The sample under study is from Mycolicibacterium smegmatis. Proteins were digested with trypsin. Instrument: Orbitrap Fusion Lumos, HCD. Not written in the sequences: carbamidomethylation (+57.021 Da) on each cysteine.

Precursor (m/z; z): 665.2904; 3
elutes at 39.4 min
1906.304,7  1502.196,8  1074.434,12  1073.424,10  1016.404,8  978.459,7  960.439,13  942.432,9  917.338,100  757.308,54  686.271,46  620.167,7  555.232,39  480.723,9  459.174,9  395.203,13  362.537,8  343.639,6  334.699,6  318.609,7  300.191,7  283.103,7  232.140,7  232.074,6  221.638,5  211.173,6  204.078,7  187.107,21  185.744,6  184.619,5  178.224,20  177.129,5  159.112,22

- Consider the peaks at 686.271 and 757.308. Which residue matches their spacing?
  The difference is 71.037, which corresponds to alanine (A), residue mass 71.037.

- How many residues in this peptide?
  Length: 18 residues.

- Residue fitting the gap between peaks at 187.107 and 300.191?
  gap=113.084; residue=leucine or isoleucine (L/I); residue mass=113.084

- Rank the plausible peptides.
  SVLTCTSATGVCAMCYGR (confident, 99%)

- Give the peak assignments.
  917.34 [y7]; 757.31 [y6]; 686.27 [y5]; 555.23 [y4]; 159.11 [a2]; 187.11 [b2]; 960.44 [b10-18]; 395.20 [y3]; 1074.43 [y9 isotope]; 1073.42 [y9]; 459.17 [y7(2+)]; 1016.40 [y8]; 232.14 [y2]; 300.19 [b3]; 978.46 [b10]; 204.08 [CA-28 internal]; 232.07 [CA internal]; 343.64 [y5(2+)]

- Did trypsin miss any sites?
  Count: 0.

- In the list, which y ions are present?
  y2, y3, y4, y5, y6, y7, y8 and y9.

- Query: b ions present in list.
  b2, b3 and b10.